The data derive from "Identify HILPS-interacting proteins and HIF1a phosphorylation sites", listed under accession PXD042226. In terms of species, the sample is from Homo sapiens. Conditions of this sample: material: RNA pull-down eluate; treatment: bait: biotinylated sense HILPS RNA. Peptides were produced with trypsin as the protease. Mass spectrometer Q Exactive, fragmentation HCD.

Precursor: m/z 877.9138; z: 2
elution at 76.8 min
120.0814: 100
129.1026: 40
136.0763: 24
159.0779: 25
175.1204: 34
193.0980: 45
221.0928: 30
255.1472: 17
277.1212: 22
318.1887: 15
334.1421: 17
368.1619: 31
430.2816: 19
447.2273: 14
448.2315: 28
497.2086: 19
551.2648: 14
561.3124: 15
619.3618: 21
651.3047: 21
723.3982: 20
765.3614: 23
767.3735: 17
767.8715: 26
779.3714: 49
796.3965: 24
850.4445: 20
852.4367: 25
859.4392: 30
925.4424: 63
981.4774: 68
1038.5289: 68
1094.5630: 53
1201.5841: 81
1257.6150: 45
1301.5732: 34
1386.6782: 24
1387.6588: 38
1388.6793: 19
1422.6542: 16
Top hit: GYFE[+57.0215]YIEENKYSR (prob. 75%)
Measured neutral mass: 1753.813 Da
Assigned peaks:
immonium F	120.08
immonium Y	136.08
y1	175.12
a2	193.10
b2	221.09
int(FE[+57.0215])	334.14
b3	368.16
int(YFE[+57.0215])	497.21
y11²⁺	767.87
y6-NH3	779.37
y6	796.40
y7	925.44
y8	1038.53
y9	1201.58
y10	1387.66